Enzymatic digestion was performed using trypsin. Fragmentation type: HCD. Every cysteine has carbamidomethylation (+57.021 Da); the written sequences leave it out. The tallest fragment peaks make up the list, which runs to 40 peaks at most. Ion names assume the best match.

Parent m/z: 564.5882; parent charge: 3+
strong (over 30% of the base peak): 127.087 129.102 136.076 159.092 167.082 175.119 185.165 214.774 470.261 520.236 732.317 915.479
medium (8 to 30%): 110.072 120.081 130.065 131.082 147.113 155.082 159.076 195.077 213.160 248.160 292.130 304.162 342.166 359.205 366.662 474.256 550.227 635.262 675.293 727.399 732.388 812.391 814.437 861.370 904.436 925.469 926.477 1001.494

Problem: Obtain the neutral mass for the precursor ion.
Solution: 1690.743 Da, the result of (m/z minus 1.00728) times 3.

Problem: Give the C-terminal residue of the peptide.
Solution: Arginine [R].

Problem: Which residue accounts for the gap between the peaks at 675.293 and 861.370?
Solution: Gap of 186.077 observed, consistent with residue mass 186.079 for tryptophan (W).

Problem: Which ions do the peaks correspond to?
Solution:
* 175.12 = y1
* 304.16 = y2
* 520.24 = y4
* 635.26 = y5
* 732.32 = y6
* 366.66 = y6^2
* 675.29 = b7
* 861.37 = b8
* 159.09 = Imm-W

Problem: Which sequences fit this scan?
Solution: SGKDSEAWVPDSEER
Posterior probability: 0.99
Also possible: none

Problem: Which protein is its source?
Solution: Coiled-coil domain-containing protein 97 (CCDC97, Q96F63, Homo sapiens), residues 264 to 278.

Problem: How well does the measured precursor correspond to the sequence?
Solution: The computed m/z is 564.5884; the error is therefore -0.4 ppm.

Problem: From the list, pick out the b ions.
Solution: b7 and b8.

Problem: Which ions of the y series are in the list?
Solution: y1, y2, y4, y5 and y6.